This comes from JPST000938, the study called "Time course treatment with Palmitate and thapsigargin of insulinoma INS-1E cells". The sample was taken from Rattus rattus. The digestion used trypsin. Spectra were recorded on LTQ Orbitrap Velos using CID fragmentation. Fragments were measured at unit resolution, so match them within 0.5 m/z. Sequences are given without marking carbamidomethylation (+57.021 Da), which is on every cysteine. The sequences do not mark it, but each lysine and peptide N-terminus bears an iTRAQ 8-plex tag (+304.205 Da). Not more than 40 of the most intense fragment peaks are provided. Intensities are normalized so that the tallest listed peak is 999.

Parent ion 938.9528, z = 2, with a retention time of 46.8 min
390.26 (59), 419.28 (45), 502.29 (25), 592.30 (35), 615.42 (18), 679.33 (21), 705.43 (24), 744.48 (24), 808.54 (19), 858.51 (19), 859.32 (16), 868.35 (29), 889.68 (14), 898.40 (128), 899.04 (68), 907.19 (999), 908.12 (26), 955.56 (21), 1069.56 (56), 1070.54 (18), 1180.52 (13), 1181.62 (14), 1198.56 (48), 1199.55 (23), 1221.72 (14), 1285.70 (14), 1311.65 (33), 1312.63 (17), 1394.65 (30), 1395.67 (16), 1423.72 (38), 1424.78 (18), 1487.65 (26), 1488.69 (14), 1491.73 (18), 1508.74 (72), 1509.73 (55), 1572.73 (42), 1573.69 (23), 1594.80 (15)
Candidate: NM[+15.9949]IENSYLSDNTR (very strong, 99%)
PTMs: oxidation on M2 | Formula: C70[13C]7H125N22[15N]O29S | Share of listed intensity explained: 22% | Source protein: Rho GTPase-activating protein 5 (Arhgap5, A6HBI5) | Location: 943-955 | Measured neutral mass: 1875.891 Da | Order not shown by the fragments: S9-D10, N11-R13
Peak identities:
390.26 59 y(3)
419.28 45 b(1)
502.29 25 ?
592.30 35 y(5)
615.42 18 ?
679.33 21 b(3)
705.43 24 y(6)
744.48 24 ?
808.54 19 ?
858.51 19 ?
859.32 16 ?
868.35 29 y(7)
889.68 14 ?
898.40 128 ?
899.04 68 ?
907.19 999 ?
908.12 26 ?
955.56 21 y(8)
1069.56 56 y(9)
1070.54 18 y(9) isotope
1180.52 13 y(10)-H2O
1181.62 14 ?
1198.56 48 y(10)
1199.55 23 y(10) isotope
1221.72 14 ?
1285.70 14 b(8)
1311.65 33 y(11)
1312.63 17 y(11) isotope
1394.65 30 ?
1395.67 16 ?
1423.72 38 ?
1424.78 18 ?
1487.65 26 b(10)
1488.69 14 b(10) isotope
1491.73 18 ?
1508.74 72 ?
1509.73 55 ?
1572.73 42 ?
1573.69 23 ?
1594.80 15 ?